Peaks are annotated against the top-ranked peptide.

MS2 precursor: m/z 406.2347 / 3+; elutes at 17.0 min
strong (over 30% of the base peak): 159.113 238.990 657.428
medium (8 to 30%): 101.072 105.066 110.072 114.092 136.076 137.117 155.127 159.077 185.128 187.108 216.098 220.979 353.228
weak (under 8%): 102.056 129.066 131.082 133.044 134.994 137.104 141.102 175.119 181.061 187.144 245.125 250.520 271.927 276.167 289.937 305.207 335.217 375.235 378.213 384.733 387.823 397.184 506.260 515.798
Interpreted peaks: y1 at 155.127; y3 at 353.228; y6 at 657.428; y10++ at 515.798; b2 at 187.108; y1-H2O at 137.117; y3-H2O at 335.217; y7-NH3++ at 384.733; a2 at 159.113; int. PAK[Label:13C(6)15N(2)] at 305.207; Q immonium at 101.072
Candidate: SVASSQPAK[Label:13C(6)15N(2)]PTK[Label:13C(6)15N(2)], toss-up, 45%
Measured neutral mass: 1215.682 Da

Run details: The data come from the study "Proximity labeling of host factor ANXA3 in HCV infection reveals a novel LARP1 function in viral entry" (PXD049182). Sample details: organism: Homo sapiens; hepatitis C virus; strain: Huh7.5; material: cell lysate streptavidin pull-down; extract: biotinylated proteins, streptavidin enrichment, in-gel trypsin digest. The digesting enzyme was trypsin. The fragmentation method was HCD, and the measurements were made on Q Exactive.